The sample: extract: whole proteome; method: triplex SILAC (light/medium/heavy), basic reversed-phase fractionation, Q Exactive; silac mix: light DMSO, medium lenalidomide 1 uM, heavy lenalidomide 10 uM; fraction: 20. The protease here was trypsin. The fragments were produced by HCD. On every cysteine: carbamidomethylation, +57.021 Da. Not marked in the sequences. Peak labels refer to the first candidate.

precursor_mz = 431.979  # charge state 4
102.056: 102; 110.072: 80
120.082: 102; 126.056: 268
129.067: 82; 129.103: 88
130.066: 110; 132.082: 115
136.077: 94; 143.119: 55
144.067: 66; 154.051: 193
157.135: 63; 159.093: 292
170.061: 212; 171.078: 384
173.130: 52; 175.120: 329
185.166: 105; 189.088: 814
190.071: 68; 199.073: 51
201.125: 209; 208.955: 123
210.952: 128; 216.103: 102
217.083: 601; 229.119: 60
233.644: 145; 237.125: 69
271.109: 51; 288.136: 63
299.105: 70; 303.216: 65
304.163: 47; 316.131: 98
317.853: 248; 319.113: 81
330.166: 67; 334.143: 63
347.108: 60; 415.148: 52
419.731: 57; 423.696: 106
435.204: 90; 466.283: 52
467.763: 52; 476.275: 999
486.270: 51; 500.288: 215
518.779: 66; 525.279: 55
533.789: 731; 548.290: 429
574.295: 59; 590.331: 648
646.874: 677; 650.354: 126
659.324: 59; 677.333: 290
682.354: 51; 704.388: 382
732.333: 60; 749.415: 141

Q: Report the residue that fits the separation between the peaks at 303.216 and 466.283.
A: The gap comes to 163.067. The residue that fits is tyrosine (Y), residue mass 163.063.

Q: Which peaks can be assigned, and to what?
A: 175.120 = y1 +R, 303.216 = y2 +K, 466.283 = y3 +Y, 233.644 = y3 2+, 682.354 = y5 +SE, 419.731 = y6 2+ +R, 476.275 = y7 2+ +I, 317.853 = y7 3+, 533.789 = y8 2+ +D, 590.331 = y9 2+ +L, 646.874 = y10 2+ +L, 704.388 = y11 2+ +D, 217.083 = b2 +SE, 659.324 = b6, 467.763 = y7-NH3 2+, 525.279 = y8-NH3 2+, 199.073 = b2-H2O, 415.148 = b4-H2O, 189.088 = a2, 201.125 = internal-DL-CO, 229.119 = internal-DL, 330.166 = internal-TDL, 486.270 = internal-IRSE, 102.056 = imm E, 136.077 = imm Y

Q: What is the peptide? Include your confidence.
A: SETDLLDIRSEYKR (0.99)

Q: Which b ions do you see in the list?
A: b2 and b6.